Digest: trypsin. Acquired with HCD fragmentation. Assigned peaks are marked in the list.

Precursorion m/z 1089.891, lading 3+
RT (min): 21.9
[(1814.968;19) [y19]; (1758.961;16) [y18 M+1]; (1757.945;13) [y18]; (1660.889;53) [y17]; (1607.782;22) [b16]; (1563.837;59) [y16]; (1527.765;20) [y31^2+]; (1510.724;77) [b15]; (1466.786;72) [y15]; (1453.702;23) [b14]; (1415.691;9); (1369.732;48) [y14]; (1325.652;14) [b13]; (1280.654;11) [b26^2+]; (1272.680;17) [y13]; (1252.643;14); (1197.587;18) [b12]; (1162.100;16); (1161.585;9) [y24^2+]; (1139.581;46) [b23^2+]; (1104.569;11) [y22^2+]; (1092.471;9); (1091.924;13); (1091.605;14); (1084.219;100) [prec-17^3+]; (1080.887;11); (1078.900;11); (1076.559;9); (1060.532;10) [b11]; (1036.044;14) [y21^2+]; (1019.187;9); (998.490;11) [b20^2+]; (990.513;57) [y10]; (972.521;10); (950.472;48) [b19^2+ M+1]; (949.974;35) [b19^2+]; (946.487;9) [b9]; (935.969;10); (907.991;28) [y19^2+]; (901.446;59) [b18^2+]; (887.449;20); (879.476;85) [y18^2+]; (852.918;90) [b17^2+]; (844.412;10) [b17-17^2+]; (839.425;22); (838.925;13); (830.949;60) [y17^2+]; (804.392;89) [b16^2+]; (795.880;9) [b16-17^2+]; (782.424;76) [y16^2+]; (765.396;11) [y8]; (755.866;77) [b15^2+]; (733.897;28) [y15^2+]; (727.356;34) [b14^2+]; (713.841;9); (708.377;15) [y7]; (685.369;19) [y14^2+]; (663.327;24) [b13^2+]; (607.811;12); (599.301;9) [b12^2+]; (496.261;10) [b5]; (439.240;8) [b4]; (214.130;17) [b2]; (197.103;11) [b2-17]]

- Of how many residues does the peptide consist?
  A total of 33 residues.

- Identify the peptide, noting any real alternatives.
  {"GRPQGPPQQGGHQQGPPPPPPGKPQGPPPQGGR": "99%"}